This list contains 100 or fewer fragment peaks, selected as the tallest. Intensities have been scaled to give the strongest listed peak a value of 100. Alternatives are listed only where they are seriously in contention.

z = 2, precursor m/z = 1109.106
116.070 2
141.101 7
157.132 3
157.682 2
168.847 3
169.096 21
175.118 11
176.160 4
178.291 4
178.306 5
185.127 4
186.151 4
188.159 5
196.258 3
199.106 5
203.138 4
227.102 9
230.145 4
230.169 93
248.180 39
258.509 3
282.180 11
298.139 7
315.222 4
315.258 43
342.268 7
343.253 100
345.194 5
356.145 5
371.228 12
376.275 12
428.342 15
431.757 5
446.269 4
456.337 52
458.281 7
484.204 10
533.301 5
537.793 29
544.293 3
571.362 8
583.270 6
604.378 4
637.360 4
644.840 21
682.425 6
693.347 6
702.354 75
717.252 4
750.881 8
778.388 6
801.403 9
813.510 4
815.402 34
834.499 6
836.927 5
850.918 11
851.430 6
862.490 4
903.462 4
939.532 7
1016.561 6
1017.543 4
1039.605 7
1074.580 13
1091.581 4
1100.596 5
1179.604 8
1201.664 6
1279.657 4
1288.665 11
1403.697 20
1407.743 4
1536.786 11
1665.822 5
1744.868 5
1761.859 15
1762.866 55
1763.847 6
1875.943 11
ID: [TMT6plex]-LLPEEQVYLNQQSGTIR [firm, 99%]
Modifications: a TMT 6/10/11-plex tag on the N-terminus
Formula: C95[13C]4H162N25[15N]O31
Share of listed intensity explained: 39%
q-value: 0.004
Precursor neutral mass: 2216.197 Da
Cleavage: one end was not made by the enzyme
Residues the ladder does not order: P3-E4, E5-Q6, N10-Q12, G14-I16
Peak labels: 175.118 = y1; 230.169 = intact tag; 315.258 = a1; 343.253 = b1; 356.145 = int(PEE); 428.342 = a2; 446.269 = y4; 456.337 = b2; 484.204 = int(PEEQ); 533.301 = y5; 583.270 = int(PEEQV); 682.425 = b4; 903.462 = y8; 939.532 = b6; 1100.596 = prec-NH3^2+; 1179.604 = y10; 1201.664 = b8; 1761.859 = y15

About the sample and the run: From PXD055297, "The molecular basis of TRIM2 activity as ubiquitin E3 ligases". Species in the dataset: Homo sapiens and Mus musculus. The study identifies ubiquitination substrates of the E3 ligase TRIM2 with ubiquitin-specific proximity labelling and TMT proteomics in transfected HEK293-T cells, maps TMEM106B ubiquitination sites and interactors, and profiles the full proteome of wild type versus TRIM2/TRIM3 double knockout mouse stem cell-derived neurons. Recorded for this sample: method: TMT isobaric labelling, high pH reversed-phase fractionation, nanoLC-MS/MS DDA; fraction: fraction 10. Enzymatic digestion was performed using trypsin. Precursor fragmentation: HCD.